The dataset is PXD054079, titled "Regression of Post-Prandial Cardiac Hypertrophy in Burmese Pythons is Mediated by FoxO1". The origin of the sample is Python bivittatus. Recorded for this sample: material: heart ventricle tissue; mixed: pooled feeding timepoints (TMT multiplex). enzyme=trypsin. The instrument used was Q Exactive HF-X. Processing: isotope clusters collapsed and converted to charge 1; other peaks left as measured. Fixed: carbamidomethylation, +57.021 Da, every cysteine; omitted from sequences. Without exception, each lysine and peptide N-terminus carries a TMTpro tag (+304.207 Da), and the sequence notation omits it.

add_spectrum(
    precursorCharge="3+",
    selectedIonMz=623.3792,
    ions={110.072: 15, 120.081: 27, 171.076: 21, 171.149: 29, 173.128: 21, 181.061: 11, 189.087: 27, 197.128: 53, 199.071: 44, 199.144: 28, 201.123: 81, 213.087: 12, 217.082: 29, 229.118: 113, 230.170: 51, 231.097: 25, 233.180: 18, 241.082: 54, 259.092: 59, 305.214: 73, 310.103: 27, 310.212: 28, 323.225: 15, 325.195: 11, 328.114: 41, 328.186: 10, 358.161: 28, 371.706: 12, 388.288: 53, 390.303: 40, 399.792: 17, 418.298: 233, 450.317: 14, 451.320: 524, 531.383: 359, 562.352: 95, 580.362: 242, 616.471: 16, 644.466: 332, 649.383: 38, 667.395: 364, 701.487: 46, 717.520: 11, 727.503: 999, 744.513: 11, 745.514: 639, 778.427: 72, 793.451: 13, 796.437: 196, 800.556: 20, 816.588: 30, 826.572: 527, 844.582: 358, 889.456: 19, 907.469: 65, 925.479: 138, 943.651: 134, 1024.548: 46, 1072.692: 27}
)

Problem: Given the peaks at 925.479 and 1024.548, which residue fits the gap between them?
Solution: Observed difference: 99.069. Matching residue: valine (V). Residue mass: 99.068.

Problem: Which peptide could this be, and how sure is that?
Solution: IIITVVEESEK
Probability: 0.99

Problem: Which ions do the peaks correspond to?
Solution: 171.149 is internal VV-CO, 173.128 is internal TV-CO, 189.087 is internal ES-CO, 199.071 is internal ES-H2O, 199.144 is internal VV, 201.123 is internal TV, 217.082 is internal ES, 229.118 is internal VE, 231.097 is internal EE-CO, 241.082 is internal EE-H2O, 259.092 is internal EE, 305.214 is cleaved tag, 325.195 is y3-H2O++, 328.186 is internal VVE, 358.161 is internal VEE, 390.303 is a1, 418.298 is b1, 451.320 is y1, 531.383 is b2, 562.352 is y2-H2O, 580.362 is y2, 616.471 is a3, 644.466 is b3, 649.383 is y3-H2O, 667.395 is y3, 717.520 is a4, 727.503 is b4-H2O, 745.514 is b4, 778.427 is y4-H2O, 796.437 is y4, 816.588 is a5, 826.572 is b5-H2O, 844.582 is b5, 907.469 is y5-H2O, 925.479 is y5, 943.651 is b6, 1024.548 is y6, 1072.692 is b7

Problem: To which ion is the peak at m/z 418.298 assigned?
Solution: The identity of the m/z 418.298 peak is b1: the first residue (I), charge 1+.